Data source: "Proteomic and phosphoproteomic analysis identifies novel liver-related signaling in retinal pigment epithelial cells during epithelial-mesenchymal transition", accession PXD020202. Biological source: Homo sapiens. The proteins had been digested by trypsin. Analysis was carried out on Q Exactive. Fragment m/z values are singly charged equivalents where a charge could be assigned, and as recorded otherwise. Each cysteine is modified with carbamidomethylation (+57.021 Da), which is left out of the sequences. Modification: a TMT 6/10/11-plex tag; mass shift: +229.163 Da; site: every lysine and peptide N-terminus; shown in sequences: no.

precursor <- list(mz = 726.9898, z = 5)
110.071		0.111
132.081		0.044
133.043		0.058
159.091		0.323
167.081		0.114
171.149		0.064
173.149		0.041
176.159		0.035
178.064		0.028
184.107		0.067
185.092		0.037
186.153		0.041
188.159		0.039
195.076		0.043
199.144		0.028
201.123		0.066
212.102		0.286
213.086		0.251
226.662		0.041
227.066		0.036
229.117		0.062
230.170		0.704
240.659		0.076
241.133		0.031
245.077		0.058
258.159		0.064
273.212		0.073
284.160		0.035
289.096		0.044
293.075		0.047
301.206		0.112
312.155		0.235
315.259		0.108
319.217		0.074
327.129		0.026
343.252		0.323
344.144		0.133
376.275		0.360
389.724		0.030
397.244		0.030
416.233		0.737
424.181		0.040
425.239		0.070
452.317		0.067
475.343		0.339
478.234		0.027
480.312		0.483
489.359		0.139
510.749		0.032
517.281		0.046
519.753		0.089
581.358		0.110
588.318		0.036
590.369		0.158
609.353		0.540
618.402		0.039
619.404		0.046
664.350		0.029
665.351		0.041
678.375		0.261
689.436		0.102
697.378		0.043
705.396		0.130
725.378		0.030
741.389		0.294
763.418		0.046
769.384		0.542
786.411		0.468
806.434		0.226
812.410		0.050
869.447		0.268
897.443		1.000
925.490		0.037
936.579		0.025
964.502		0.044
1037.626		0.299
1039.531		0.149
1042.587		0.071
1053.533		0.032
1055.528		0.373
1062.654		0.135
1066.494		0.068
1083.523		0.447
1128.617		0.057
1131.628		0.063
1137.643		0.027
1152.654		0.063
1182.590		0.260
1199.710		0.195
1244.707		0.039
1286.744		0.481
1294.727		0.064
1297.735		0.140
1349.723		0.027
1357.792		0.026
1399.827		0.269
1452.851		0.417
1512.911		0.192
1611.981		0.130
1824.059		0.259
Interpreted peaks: 897.443 (b5); 230.170 (cleaved tag); 769.384 (b4); 609.353 (b3); 480.312 (b2); 1286.744 (y7); 1083.523 (b6); 1055.528 (a6); 376.275 (y1); 475.343 (y2); 343.252 (b1); 159.091 (Imm-W); 741.389 (a4); 212.102 (int. PN); 1399.827 (y8); 869.447 (a5); 1182.590 (b7); 1824.059 (y12); 213.086 (int. PD); 312.155 (int. PDV); 1199.710 (y6); 1512.911 (y9); 590.369 (y3); 1062.654 (y5); 344.144 (int. VED); 1611.981 (y10); 705.396 (y4); 110.071 (Imm-H); 581.358 (a3); 315.259 (a1); 240.659 (b2^2+); 425.239 (int. PDVL); 1066.494 (b6-NH3); 184.107 (int. PN-CO); 452.317 (a2); 201.123 (int. LS); 171.149 (int. VV-CO); 229.117 (int. VE); 245.077 (int. ED); 133.043 (Imm-C(cam)); 289.096 (int. CQ); 697.378 (int. SHKD); 424.181 (int. PNPD); 185.092 (int. PD-CO); 227.066 (int. ED-H2O); 588.318 (int. KDD); 725.378 (int. HKDD); 199.144 (int. VV); 327.129 (int. NPD)
Peptide candidates: {"IHECQWVVEDAPNPDVLLSHKDDVK": 0.99}
Theoretical neutral mass: 3629.9121 Da | Precursor mass error: +0.2 ppm | Backbone bonds with an ion: 18 of 24 | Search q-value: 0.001 | Source protein: Protein Niban 1 (NIBAN1, Q9BZQ8) | Location: 888-912 | Precursor neutral mass: 3629.913 Da